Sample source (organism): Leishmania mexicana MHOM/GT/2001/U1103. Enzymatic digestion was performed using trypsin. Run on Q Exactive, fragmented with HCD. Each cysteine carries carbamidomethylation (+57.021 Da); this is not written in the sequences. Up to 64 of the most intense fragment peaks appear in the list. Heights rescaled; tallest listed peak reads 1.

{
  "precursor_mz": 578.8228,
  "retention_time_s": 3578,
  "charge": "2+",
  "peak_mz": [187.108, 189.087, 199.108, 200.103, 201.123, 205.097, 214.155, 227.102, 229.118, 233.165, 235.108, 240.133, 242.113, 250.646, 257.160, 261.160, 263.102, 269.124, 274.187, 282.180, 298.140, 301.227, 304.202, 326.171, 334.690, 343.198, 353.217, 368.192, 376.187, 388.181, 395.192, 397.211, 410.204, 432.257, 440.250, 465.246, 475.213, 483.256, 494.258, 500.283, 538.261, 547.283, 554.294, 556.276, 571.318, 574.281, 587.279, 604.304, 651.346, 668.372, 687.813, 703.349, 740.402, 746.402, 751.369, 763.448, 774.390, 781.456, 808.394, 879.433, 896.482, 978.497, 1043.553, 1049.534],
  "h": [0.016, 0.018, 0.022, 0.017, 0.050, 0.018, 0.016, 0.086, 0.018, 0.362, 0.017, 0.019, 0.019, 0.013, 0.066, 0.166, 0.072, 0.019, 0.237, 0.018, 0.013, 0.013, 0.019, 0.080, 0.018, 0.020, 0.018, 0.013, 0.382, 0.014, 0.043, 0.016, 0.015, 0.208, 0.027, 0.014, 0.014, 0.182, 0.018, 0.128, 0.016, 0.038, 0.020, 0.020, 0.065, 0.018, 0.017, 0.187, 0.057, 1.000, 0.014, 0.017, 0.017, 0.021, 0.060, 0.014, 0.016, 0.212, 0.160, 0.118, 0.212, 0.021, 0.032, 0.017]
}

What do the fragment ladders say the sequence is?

The neutral mass calculated from the precursor m/z 578.8228 and charge 2+ is 1155.631 Da.

y ions: C-terminus first, starting mass water plus a proton (19.018):
y2 274.187: +255.169 = maybe R + V; order not shown
y4 500.283: +226.096 = maybe E + P; order not shown
y5 571.318: +71.035 = A
y6 668.372: +97.054 = P
y7 781.456: +113.084 = L/I
y8 896.482: +115.026 = D
y9 1043.553: +147.071 = F
Whole peptide (MH+) minus the last y ion: 113.09 = L/I

b ions, from the N-terminus, starting at a proton (1.007):
b2 261.160: +260.153 = maybe F + L/I; order not shown
b3 376.187: +115.027 = D

So far the sequence reads LFDLPA(226.096 Da)(255.169 Da), with masses in place of the unread parts. Read L as L or I.

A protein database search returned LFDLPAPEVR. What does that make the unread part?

PE accounts for the 226.096 gap (calc. 226.095).
VR accounts for the 255.169 gap (calc. 255.170).
The whole peptide comes to 1155.629 Da, against 1155.631 measured.

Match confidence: almost certain, 99%
Fragment matches: 274.187 (y2 +VR); 500.283 (y4 +PE); 571.318 (y5 +A); 668.372 (y6 +P); 334.690 (y6++); 781.456 (y7 +L); 896.482 (y8 +D); 1043.553 (y9 +F); 261.160 (b2 +LF); 376.187 (b3 +D); 257.160 (y2-NH3); 483.256 (y4-NH3); 554.294 (y5-NH3); 651.346 (y6-NH3); 763.448 (y7-H2O); 233.165 (a2); 199.108 (internal PE-CO); 201.123 (internal DL-CO); 227.102 (internal PE); 229.118 (internal DL); 235.108 (internal FD-CO); 263.102 (internal FD); 282.180 (internal LPA); 298.140 (internal APE); 326.171 (internal DLP); 395.192 (internal PAPE); 397.211 (internal DLPA); 494.258 (internal PAPEV)